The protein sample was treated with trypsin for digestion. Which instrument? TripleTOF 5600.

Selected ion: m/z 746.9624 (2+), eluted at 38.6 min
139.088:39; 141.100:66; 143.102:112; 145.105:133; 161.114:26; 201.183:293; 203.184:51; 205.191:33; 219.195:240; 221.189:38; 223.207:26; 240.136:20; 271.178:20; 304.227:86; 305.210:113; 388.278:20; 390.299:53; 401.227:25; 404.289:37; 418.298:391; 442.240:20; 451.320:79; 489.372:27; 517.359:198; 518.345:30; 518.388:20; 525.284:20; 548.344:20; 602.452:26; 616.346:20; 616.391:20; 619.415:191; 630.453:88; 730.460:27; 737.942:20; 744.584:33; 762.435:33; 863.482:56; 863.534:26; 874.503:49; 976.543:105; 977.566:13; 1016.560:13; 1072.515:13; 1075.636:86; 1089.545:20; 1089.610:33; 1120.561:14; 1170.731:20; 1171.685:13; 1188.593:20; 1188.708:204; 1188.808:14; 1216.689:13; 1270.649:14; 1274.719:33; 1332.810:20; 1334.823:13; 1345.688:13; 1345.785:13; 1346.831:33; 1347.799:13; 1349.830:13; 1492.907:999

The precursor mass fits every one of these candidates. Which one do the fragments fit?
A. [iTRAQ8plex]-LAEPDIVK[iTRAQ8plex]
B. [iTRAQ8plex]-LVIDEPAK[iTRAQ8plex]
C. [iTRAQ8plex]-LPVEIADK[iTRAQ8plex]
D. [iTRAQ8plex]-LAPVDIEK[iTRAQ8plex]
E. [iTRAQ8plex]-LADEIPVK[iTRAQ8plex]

B, peptide [iTRAQ8plex]-LVIDEPAK[iTRAQ8plex].

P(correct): 99%
Peak identities:
390.30,a1
418.30,b1
451.32,y1
489.37,a2
602.45,a3
619.42,y3
630.45,b3
863.48,y5
1075.64,y7